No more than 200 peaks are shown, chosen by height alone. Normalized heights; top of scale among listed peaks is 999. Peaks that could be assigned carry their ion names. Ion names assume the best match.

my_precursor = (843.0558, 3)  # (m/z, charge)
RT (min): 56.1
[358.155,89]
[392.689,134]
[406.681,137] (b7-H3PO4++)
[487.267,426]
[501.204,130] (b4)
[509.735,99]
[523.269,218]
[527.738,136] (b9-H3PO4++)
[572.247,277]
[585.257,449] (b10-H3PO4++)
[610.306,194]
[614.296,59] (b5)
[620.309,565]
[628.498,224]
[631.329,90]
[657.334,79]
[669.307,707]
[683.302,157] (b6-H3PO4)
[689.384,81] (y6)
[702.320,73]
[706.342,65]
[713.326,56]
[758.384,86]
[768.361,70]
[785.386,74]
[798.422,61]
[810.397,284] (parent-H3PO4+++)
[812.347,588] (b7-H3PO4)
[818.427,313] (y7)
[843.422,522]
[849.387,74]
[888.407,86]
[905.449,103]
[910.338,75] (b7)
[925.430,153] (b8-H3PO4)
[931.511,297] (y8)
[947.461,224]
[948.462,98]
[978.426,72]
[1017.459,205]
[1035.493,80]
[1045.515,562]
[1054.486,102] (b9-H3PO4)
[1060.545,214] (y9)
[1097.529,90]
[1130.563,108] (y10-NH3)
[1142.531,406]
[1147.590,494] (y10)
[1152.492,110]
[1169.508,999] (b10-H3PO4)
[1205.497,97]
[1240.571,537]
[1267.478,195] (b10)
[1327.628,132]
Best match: RNDDIS(ph)ELEDLSELEDLKDAK
Confidence: firm
PTMs: phosphorylation on S6; Chemical formula: C101H168N27O46P; Mass error: +3.2 ppm; Matched intensity: 42%; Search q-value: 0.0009; Protein match: SWI/SNF-related matrix-associated actin-dependent regulator of chromatin subfamily A containing DEAD/H box 1 (SMARCAD1, Q9H4L7); Location: 141-161; Protein's organism: Homo sapiens; Precursor neutral mass: 2526.146 Da

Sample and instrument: The sample was sourced from Homo sapiens. Conditions of this sample: strain: P31/FUJ; material: acute myeloid leukaemia cell line cells; health: acute myeloid leukaemia; treatment: cytarabine; dose: 2 µM; time: 24 h; extract: phosphopeptide enrichment (TiO2). Enzymatic digestion was performed using trypsin. What were the spectra measured on? Q Exactive.